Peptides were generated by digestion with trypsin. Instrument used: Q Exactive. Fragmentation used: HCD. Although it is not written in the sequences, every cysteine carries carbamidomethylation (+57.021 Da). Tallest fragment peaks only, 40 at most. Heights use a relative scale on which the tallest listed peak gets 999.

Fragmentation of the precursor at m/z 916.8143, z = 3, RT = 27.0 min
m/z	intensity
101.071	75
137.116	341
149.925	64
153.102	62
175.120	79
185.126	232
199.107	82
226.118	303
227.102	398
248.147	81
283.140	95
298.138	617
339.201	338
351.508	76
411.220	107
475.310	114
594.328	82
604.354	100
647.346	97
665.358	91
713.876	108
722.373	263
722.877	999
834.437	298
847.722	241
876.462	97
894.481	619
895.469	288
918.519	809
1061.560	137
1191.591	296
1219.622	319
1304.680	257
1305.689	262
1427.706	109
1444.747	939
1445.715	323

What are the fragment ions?
101.071 Imm-Q
185.126 y(1)
199.107 internal PE-CO
226.118 internal QP
227.102 internal PE
248.147 b(2)-H2O
283.140 internal PQG
298.138 internal PEA
339.201 y(3)
411.220 internal PEAI
475.310 y(4)
594.328 b(5)
604.354 y(5)
647.346 b(6)-H2O
665.358 b(6)
713.876 y(13)-H2O 2+
722.877 y(13) 2+
834.437 y(7)
876.462 b(8)-H2O
894.481 b(8)
1061.560 y(9)
1191.591 b(11)
1219.622 y(11)
1304.680 b(12)
1305.689 b(12) 13C
1427.706 y(13)-NH3
1444.747 y(13)

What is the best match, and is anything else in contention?
K(+8.01)EVTQATQPEAIPQGTNITEEK(+8.01)PGR(+10.01) (0.99)

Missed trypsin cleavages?
None were missed.

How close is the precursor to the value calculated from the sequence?
A theoretical m/z of 916.8173 puts the error at -3.2 ppm.